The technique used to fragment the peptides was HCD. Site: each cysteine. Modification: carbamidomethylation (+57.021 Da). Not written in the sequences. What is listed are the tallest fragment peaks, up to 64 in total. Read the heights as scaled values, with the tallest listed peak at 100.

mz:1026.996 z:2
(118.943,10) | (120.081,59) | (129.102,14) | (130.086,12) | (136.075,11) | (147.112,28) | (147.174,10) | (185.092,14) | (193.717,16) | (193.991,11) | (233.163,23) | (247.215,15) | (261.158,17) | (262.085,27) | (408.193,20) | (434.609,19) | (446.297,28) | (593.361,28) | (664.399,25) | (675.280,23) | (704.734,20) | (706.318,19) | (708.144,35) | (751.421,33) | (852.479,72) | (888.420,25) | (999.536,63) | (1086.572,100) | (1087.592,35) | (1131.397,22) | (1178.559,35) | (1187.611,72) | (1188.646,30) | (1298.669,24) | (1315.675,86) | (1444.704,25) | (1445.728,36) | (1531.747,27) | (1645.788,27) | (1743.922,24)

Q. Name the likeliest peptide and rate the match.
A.
1) FLM[+15.9949]NSEQTSFTSAFSLVK [99%]

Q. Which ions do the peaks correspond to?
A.
| m/z | ion |
|---|---|
| 147.112 | y1 +K |
| 446.297 | y4 +SLV |
| 593.361 | y5 +F |
| 664.399 | y6 +A |
| 751.421 | y7 +S |
| 852.479 | y8 +T |
| 999.536 | y9 +F |
| 1086.572 | y10 +S |
| 1187.611 | y11 +T |
| 1315.675 | y12 +Q |
| 1444.704 | y13 +E |
| 1531.747 | y14 +S |
| 1645.788 | y15 +N |
| 261.158 | b2 +FL |
| 408.193 | b3 +M[+15.9949] |
| 129.102 | y1-H2O |
| 130.086 | y1-NH3 |
| 1298.669 | y12-NH3 |
| 888.420 | y16-NH3++ |
| 233.163 | a2 |
| 262.085 | M[+15.9949]N internal |
| 120.081 | immonium F |

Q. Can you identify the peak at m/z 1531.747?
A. The peak at m/z 1531.747 comes from y14, that is, the last 14 residues (SEQTSFTSAFSLVK), charge 1+.

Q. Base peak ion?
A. The ion y10 accounts for m/z 1086.572: the last 10 residues (SFTSAFSLVK), charge 1+.

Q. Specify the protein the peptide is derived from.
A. Dual specificity protein phosphatase 19 (DUSP19, Q8WTR2), residues 164 to 181.

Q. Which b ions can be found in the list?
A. b2 and b3.